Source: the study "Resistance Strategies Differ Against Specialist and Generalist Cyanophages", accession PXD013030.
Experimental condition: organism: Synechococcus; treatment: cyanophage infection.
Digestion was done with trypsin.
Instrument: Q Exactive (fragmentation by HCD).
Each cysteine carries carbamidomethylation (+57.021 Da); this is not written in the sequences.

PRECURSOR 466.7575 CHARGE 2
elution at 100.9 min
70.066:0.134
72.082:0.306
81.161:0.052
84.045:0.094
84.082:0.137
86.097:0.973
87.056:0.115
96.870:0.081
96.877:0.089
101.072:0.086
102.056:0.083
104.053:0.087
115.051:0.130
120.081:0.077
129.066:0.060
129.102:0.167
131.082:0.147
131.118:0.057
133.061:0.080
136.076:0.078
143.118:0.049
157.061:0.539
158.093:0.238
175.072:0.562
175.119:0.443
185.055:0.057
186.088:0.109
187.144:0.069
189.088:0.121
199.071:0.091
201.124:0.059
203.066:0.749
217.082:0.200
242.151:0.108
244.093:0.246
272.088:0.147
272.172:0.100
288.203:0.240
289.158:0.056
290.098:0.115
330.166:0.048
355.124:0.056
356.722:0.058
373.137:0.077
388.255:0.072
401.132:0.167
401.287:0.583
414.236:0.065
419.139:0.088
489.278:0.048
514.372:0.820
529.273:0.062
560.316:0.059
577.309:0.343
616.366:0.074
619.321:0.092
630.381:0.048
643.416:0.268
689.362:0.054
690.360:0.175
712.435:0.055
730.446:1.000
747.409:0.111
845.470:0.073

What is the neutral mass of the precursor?
Neutral mass = 2 × (m/z − 1.00728) = 931.500 Da.

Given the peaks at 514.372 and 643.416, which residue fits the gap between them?
The gap is 129.044, which matches glutamate (E), residue mass 129.043.

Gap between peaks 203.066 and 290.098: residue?
Delta = 87.032; match: serine (S) (residue mass 87.032).

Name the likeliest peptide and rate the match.
SDSEILLR [confident]

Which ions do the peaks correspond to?
immonium E-H2O 84.045; immonium L/I 86.097; immonium E 102.056; y1-NH3 158.093; a2 175.072; y1 175.119; b2-H2O 185.055; int(SE-CO) 189.088; int(SE-H2O) 199.071; b2 203.066; int(SE) 217.082; b3-H2O 272.088; y2 288.203; b3 290.098; int(SEI) 330.166; y6-H2O²⁺ 356.722; b4-H2O 401.132; y3 401.287; y7-H2O²⁺ 414.236; b4 419.139; y4 514.372; y5 643.416; y6-H2O 712.435; y6 730.446; y7 845.470

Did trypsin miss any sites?
None present.